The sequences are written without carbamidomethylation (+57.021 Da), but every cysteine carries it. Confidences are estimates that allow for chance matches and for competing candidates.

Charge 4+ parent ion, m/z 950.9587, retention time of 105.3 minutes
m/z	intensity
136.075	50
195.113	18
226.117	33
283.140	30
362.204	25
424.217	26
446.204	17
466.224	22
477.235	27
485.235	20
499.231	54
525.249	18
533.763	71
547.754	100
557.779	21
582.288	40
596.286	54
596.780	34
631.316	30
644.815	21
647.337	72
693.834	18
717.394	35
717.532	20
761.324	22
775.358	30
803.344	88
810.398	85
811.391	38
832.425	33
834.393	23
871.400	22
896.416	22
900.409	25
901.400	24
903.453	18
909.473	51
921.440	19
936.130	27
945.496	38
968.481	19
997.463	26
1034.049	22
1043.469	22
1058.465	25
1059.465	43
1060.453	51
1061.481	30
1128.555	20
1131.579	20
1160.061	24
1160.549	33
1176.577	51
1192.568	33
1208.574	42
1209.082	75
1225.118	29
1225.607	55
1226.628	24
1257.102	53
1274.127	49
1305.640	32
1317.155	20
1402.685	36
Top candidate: YGPQYGHPPPPPPPPEYGPHADSPVLM(ox)VYGLDQSK (high)
Chemical formula: C176H250N42O51S
Monoisotopic mass: 3799.7981 Da
Mass error: +2.0 ppm
Explained intensity: 51%
Protein match: Heterogeneous nuclear ribonucleoprotein L (HNRNPL, P14866)
Position in protein: 359-393
Stretches of unproven order: Y1-Q4, Y5-H7, P15-M27, G30-L31, Q33-K35
Fragment annotation: 136.075 is Imm-Y; 195.113 is int(PP); 226.117 is int(PQ); 283.140 is int(GPQ); 362.204 is y3; 446.204 is b4; 477.235 is y4; 499.231 is b9++; 547.754 is b10++; 596.286 is b11++; 644.815 is b12++; 647.337 is y6; 775.358 is a7; 803.344 is b7; 810.398 is y7; 811.391 is y15-NH3++; 900.409 is b8; 909.473 is y8; 997.463 is b9; 1160.061 is y21++; 1176.577 is y22-CH4SO++; 1208.574 is y22++; 1209.082 is y22++ isotope; 1257.102 is y23++; 1305.640 is y24++; 1402.685 is y26++

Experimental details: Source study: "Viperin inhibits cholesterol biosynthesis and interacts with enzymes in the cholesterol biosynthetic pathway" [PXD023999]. Species: Homo sapiens. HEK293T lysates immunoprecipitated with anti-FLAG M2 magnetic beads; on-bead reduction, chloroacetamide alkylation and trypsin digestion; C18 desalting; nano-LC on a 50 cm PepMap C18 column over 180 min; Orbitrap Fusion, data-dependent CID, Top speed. Sample conditions: strain: HEK293T; material: cells; genotype: 3x-FLAG-viperin overexpression; treatment: anti-FLAG pull-down; extract: anti-FLAG immunoprecipitation. For digestion, trypsin was used. Acquisition: HCD on Orbitrap Fusion.